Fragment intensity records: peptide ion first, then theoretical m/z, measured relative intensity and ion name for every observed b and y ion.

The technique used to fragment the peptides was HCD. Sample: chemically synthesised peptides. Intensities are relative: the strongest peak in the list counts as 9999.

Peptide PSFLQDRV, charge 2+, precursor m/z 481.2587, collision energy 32
<pre>
118.086 / 200 y1
185.092 / 2400 b2
274.187 / 1200 y2
332.160 / 800 b3
389.214 / 800 y3
445.245 / 100 b4
517.273 / 2600 y4
630.357 / 3200 y5
777.425 / 5297 y6
864.457 / 9999 y7
</pre>

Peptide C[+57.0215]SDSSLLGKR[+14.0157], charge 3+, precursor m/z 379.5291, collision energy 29
<pre>
187.629 / 400 y3(2+)
189.135 / 3701 y1
244.171 / 1200 y4(2+)
248.070 / 700 b2
300.713 / 800 y5(2+)
317.230 / 600 y2
344.229 / 1100 y6(2+)
363.097 / 900 b3
374.251 / 9999 y3
387.745 / 2700 y7(2+)
445.259 / 1800 y8(2+)
450.129 / 300 b4
487.335 / 7299 y4
488.775 / 1500 y9(2+)
537.161 / 500 b5
600.419 / 1600 y5
687.451 / 1200 y6
774.483 / 700 y7
</pre>

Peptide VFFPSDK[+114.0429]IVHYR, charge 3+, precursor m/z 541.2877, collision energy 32
<pre>
175.119 / 900 y1
247.144 / 2900 b2
338.182 / 1000 y2
475.241 / 2199 y3
522.783 / 300 y7(2+)
566.299 / 1999 y8(2+)
574.310 / 1800 y4
614.825 / 9999 y9(2+)
687.394 / 1000 y5
688.359 / 3100 y10(2+)
761.894 / 400 y11(2+)
929.532 / 500 y6
1044.558 / 600 y7
1131.591 / 1500 y8
1228.643 / 600 y9
</pre>

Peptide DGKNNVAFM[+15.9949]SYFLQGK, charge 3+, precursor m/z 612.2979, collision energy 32
<pre>
147.113 / 3701 y1
204.134 / 4299 y2
332.193 / 3999 y3
350.175 / 700 b7(2+)
415.194 / 3501 b4
445.277 / 4599 y4
495.242 / 1100 y8(2+)
529.237 / 1700 b5
592.345 / 8197 y5
628.305 / 3701 b6
699.342 / 4899 b7
755.409 / 3899 y6
842.441 / 9999 y7
846.410 / 2199 b8
989.476 / 2500 y8
1080.478 / 900 b10
1136.544 / 1200 y9
</pre>

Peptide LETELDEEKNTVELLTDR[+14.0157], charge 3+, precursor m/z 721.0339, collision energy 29
<pre>
189.135 / 1000 y1
243.134 / 3999 b2
304.162 / 300 y2
344.182 / 1200 b3
405.209 / 3000 y3
473.224 / 400 b4
518.293 / 3701 y4
601.841 / 400 y10(2+)
631.377 / 3200 y5
651.807 / 800 b11(2+)
666.362 / 700 y11(2+)
701.335 / 400 b6
730.883 / 900 y12(2+)
760.420 / 6601 y6
765.862 / 300 b13(2+)
788.397 / 2700 y13(2+)
844.939 / 2700 y14(2+)
859.488 / 1400 y7
909.460 / 1899 y15(2+)
959.420 / 800 b8
959.984 / 9999 y16(2+)
1024.505 / 1800 y17(2+)
1074.579 / 1200 y9
</pre>

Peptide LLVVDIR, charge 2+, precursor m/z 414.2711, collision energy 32
<pre>
175.119 / 1000 y1
227.175 / 2600 b2
288.203 / 9999 y2
326.244 / 100 b3
403.230 / 900 y3
502.298 / 1999 y4
601.367 / 6899 y5
714.451 / 1600 y6
</pre>

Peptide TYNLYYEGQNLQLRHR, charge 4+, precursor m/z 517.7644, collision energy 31
<pre>
175.119 / 1100 y1
265.118 / 1300 b2
312.178 / 400 y2
355.214 / 400 y5(2+)
379.161 / 2400 b3
411.756 / 800 y6(2+)
468.778 / 1899 y7(2+)
492.245 / 1800 b4
532.807 / 1100 y8(2+)
561.318 / 9999 y9(2+)
625.839 / 6098 y10(2+)
655.309 / 900 b5
707.371 / 4299 y11(2+)
788.903 / 1000 y12(2+)
818.372 / 200 b6
</pre>

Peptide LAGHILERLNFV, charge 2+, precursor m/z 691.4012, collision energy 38
<pre>
118.086 / 300 y1
185.128 / 900 b2
265.155 / 700 y2
379.209 / 4199 b4
445.758 / 700 y7(2+)
492.293 / 1100 b5
559.327 / 1300 b10(2+)
570.830 / 1100 y9(2+)
599.341 / 300 y10(2+)
634.859 / 400 y11(2+)
648.383 / 1400 y5
777.425 / 2199 y6
890.521 / 9999 b8
1003.605 / 8197 b9
1117.648 / 700 b10
1140.652 / 400 y9
1197.674 / 1500 y10
1268.711 / 300 y11
</pre>

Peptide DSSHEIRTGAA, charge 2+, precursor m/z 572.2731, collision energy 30
<pre>
161.092 / 300 y2
203.066 / 400 b2
218.114 / 700 y3
319.161 / 300 y4
413.196 / 600 b7(2+)
427.157 / 2199 b4
427.728 / 9999 y8(2+)
463.720 / 400 b8(2+)
471.244 / 6498 y9(2+)
475.262 / 2500 y5
492.231 / 1800 b9(2+)
514.760 / 4899 y10(2+)
527.749 / 3501 b10(2+)
556.200 / 2500 b5
588.346 / 4899 y6
669.284 / 1000 b6
717.389 / 7402 y7
825.385 / 400 b7
854.448 / 2099 y8
941.480 / 700 y9
</pre>

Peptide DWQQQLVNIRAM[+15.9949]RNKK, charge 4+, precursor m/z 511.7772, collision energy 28
<pre>
147.113 / 1142 y1
302.114 / 6855 b2
382.889 / 857 y9(3+)
415.912 / 1142 y10(3+)
430.172 / 1428 b3
453.606 / 1714 y11(3+)
496.293 / 1999 y12(3+)
516.808 / 571 y8(2+)
538.979 / 5141 y13(3+)
558.231 / 286 b4
573.830 / 5141 y9(2+)
581.665 / 9999 y14(3+)
623.364 / 5429 y10(2+)
633.332 / 286 b15(3+)
679.906 / 4284 y11(2+)
686.289 / 571 b5
743.935 / 3427 y12(2+)
807.965 / 571 y13(2+)
</pre>

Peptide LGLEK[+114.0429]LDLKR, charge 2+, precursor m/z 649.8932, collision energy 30
<pre>
171.113 / 4499 b2
175.119 / 3401 y1
284.197 / 900 b3
303.214 / 1500 y2
413.239 / 800 b4
416.298 / 2800 y3
443.777 / 1300 y6(2+)
508.298 / 3501 y7(2+)
531.325 / 3899 y4
564.840 / 7099 y8(2+)
593.351 / 9999 y9(2+)
644.409 / 6498 y5
655.377 / 1600 b5
768.461 / 1000 b6
883.488 / 1400 b7
886.547 / 4699 y6
996.572 / 900 b8
1015.589 / 3701 y7
1185.695 / 1400 y9
</pre>

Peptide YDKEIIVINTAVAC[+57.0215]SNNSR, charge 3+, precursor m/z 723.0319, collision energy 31
<pre>
175.119 / 600 y1
262.151 / 400 y2
369.153 / 900 y6(2+)
376.194 / 400 y3
404.672 / 300 y7(2+)
407.193 / 300 b3
431.239 / 300 b7(2+)
454.206 / 300 y8(2+)
487.781 / 200 b8(2+)
490.237 / 800 y4
536.235 / 600 b4
544.803 / 300 b9(2+)
577.269 / 2900 y5
595.327 / 900 b10(2+)
630.845 / 100 b11(2+)
649.319 / 1400 b5
737.299 / 5297 y6
762.403 / 2400 b6
808.337 / 9999 y7
861.472 / 3899 b7
907.405 / 6401 y8
974.556 / 1500 b8
978.442 / 2199 y9
1079.490 / 1000 y10
1193.533 / 900 y11
1260.683 / 400 b11
</pre>

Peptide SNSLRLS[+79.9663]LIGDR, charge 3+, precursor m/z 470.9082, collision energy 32
<pre>
174.087 / 1000 y3(2+)
175.119 / 4599 y1
202.082 / 3000 b2
230.629 / 400 y4(2+)
289.114 / 400 b3
290.146 / 400 y2
347.167 / 9999 y3
460.251 / 4599 y4
505.263 / 600 y8(2+)
558.299 / 300 b5
561.805 / 1200 y9(2+)
573.336 / 1300 y5
605.321 / 4799 y10(2+)
662.343 / 400 y11(2+)
</pre>

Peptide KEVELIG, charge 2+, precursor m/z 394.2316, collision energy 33
<pre>
189.123 / 2199 y2
258.145 / 2300 b2
357.213 / 1999 b3
486.256 / 4499 b4
599.340 / 9999 b5
712.424 / 200 b6
</pre>